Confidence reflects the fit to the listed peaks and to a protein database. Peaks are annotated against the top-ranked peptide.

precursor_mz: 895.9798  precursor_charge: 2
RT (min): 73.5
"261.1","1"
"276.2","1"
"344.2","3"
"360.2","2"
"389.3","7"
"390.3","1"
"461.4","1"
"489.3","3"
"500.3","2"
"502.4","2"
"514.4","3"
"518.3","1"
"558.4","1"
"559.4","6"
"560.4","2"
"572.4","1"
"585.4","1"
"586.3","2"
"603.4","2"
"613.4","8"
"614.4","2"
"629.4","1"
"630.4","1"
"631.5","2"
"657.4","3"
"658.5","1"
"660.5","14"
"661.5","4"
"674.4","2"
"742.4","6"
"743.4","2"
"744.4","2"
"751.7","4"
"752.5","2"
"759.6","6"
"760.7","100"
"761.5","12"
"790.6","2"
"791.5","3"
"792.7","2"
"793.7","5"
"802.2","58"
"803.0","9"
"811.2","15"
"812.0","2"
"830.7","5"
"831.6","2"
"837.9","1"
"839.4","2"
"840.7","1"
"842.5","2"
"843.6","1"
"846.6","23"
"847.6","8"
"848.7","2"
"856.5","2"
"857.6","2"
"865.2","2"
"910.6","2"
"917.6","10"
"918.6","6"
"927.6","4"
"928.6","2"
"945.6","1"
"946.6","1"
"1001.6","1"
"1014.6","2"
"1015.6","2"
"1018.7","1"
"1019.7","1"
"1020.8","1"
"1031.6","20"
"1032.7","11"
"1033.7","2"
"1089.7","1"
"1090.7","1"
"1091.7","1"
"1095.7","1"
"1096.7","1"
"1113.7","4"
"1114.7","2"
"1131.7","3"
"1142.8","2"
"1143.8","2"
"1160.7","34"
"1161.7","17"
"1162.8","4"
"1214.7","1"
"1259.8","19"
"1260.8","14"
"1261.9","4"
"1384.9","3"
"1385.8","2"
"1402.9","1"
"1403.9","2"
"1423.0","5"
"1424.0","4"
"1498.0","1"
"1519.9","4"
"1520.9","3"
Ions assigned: 389.3 y3; 390.3 y3 isotope; 502.4 y4; 514.4 b5-H2O; 559.4 y5; 560.4 y5 isotope; 613.4 b6-H2O; 660.5 y6; 661.5 y6 isotope; 742.4 b7-H2O; 759.6 y7; 760.7 y14 2+; 802.2 y15-H2O 2+; 811.2 y15 2+; 839.4 y16 2+; 846.6 y8; 847.6 y8 isotope; 856.5 b8-H2O; 857.6 b8-NH3; 917.6 y9; 918.6 y9 isotope; 927.6 b9-H2O; 1031.6 y10; 1113.7 b11-H2O; 1131.7 b11; 1143.8 y11-NH3; 1160.7 y11; 1161.7 y11 isotope; 1259.8 y12; 1260.8 y12 isotope; 1384.9 b14-H2O; 1423.0 y13; 1424.0 y13 isotope; 1519.9 y14; 1520.9 y14 isotope
Best match: IGTPYVENASVTGIIEK
How sure: 0.99
Other possibilities: none found
Mods: none | Chemical formula: C80H131N19O27 | Precursor mass error: -0.6 ppm | Matched intensity: 73% | Bond coverage: 14 of 16 | Source protein: Large ribosomal subunit protein bL21 (rplU, Q601F2) | Protein positions: 45-61 | Residues whose order the peaks leave open: I15-K17

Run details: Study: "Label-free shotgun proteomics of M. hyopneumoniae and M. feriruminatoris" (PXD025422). Species listed for the study: Mesomycoplasma hyopneumoniae 232 and Mycoplasma feriruminatoris. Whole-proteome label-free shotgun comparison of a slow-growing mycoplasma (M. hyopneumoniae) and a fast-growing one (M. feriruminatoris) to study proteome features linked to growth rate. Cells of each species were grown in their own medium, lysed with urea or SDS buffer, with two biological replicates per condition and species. Washed cell pellets lysed in urea or SDS (FASP) buffer, reduced, alkylated, digested with Lys-C then trypsin, C18 desalted; nanoLC C18 120 min gradient on LTQ-Orbitrap Velos Pro, positive DDA top-20 CID. Recorded for this sample: strain: 232; material: cells; medium: Hayflick medium without glucose with 0.5% sodium pyruvate; time: 48 h growth. enzyme=trypsin. The mass spectrometer used was LTQ Orbitrap Velos, with CID as the fragmentation method. Fragment masses are of low resolution, good to about 0.5 m/z.